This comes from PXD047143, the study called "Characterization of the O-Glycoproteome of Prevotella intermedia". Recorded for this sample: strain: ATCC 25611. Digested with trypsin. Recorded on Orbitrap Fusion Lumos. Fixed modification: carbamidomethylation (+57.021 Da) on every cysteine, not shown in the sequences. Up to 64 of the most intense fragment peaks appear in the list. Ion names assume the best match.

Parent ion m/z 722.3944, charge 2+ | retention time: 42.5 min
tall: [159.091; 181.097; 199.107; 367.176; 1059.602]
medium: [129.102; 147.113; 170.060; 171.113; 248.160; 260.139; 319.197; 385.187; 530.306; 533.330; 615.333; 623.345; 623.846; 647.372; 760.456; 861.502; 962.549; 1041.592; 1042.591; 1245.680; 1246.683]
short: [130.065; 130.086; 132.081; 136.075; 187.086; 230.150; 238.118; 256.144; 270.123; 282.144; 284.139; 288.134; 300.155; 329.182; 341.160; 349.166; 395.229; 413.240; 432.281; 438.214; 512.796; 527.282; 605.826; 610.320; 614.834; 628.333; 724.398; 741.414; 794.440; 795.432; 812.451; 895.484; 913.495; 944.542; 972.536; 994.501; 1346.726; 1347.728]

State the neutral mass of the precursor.
Multiplying (m/z − 1.00728) by 2 gives a neutral mass of 1442.774 Da.

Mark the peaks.
| m/z | ion |
|---|---|
| 147.113 | y1 +K |
| 248.160 | y2 +T |
| 319.197 | y3 +A |
| 432.281 | y4 +L |
| 533.330 | y5 +T |
| 647.372 | y6 +N |
| 760.456 | y7 +L |
| 861.502 | y8 +T |
| 962.549 | y9 +T |
| 1059.602 | y10 +P |
| 530.306 | y10 2+ |
| 1245.680 | y11 +W |
| 623.345 | y11 2+ |
| 1346.726 | y12 +T |
| 199.107 | b2 +PT |
| 385.187 | b3 +W |
| 129.102 | y1-H2O |
| 130.086 | y1-NH3 |
| 230.150 | y2-H2O |
| 944.542 | y9-H2O |
| 1041.592 | y10-H2O |
| 614.834 | y11-NH3 2+ |
| 181.097 | b2-H2O |
| 367.176 | b3-H2O |
| 994.501 | b9-H2O |
| 171.113 | a2 |
| 256.144 | internal WP-CO |
| 260.139 | internal TW-CO |
| 270.123 | internal TW-H2O |
| 282.144 | internal PTT-H2O |
| 284.139 | internal WP |
| 288.134 | internal TW |
| 300.155 | internal PTT |
| 329.182 | internal TLN |
| 413.240 | internal PTTL |
| 527.282 | internal PTTLN |
| 628.333 | internal PTTLNT |
| 159.091 | imm. W |
| 615.333 | y11-NH3 2+ 13C |
| 623.846 | y11 2+ 13C |
| 1042.591 | y10-H2O 13C |
| 1246.683 | y11 13C |
| 1347.728 | y12 13C |

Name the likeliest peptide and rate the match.
PTWPTTLNTLATK
Probability: 99%